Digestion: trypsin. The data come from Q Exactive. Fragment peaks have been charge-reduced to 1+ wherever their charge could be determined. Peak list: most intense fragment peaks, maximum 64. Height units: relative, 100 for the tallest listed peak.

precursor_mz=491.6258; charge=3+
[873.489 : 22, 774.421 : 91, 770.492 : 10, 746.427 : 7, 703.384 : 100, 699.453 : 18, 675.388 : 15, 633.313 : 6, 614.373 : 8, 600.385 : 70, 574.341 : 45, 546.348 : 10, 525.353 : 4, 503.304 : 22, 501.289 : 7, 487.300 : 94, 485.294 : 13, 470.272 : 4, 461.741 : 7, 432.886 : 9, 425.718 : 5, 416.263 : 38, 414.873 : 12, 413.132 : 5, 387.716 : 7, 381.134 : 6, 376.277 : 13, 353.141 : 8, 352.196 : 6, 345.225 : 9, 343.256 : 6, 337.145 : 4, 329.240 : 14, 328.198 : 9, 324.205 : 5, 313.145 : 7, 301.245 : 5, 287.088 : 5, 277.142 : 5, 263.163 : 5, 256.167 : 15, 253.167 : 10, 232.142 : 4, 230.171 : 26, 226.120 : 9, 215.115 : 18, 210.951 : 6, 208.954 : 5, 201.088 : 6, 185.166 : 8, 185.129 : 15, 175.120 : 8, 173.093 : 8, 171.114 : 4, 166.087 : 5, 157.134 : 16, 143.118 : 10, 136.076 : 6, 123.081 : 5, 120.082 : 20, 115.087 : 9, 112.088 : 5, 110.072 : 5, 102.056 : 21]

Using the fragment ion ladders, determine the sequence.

The 3+ precursor ion, m/z 491.6258, has neutral mass 1471.856 Da.

From a start of water plus a proton (19.018), the y ions read from the C-terminal end:
y2 232.142: +213.124 = a gap (could be G + R, or N + V, in either order)
y3 345.225: +113.083 = L/I
y5 487.300: +142.075 = possibly A + A
y6 600.385: +113.085 = L/I
y7 699.453: +99.068 = V
y8 770.492: +71.039 = A
Difference between MH+ and the last y ion: 702.37 = an unassigned stretch

b series, N-terminal residue first, counted from a proton (1.007):
b1 329.240: +328.233 = V with the terminal +229.16
b3 503.304: +174.064 = possibly S + S
b4 574.341: +71.037 = A
b5 703.384: +129.043 = E
b6 774.421: +71.037 = A
b7 873.489: +99.068 = V

Reading, N- to C-terminus: (+229.16)-V[174.064 Da]AEAVL[142.075 Da]L[213.124 Da] (unresolved stretches are given as masses). I and L are not distinguished.

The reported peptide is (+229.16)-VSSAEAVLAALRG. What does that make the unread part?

The gap of 174.064 is SS, calculated 174.064.
The gap of 142.075 is AA, calculated 142.074.
The gap of 213.124 is RG, calculated 213.123.
The whole peptide comes to 1471.856 Da, against 1471.856 measured.

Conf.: confident, 99%
Matched peaks: 703.384 b5 | 487.300 y5 | 774.421 b6 | 600.385 y6 | 574.341 b4 | 230.171 tag ion | 873.489 b7 | 503.304 b3 | 102.056 immonium E | 215.115 y2-NH3 | 699.453 y7 | 157.134 internal LA-CO | 256.167 internal LAA | 185.129 internal LA | 675.388 a5 | 329.240 b1 | 485.294 b3-H2O | 143.118 internal AV-CO | 770.492 y8 | 546.348 a4 | 328.198 y3-NH3 | 345.225 y3 | 173.093 internal AE-CO | 746.427 a6 | 201.088 internal AE | 112.088 immonium R-NH3 | 301.245 a1 | 171.114 internal AV | 232.142 y2 | 470.272 y5-NH3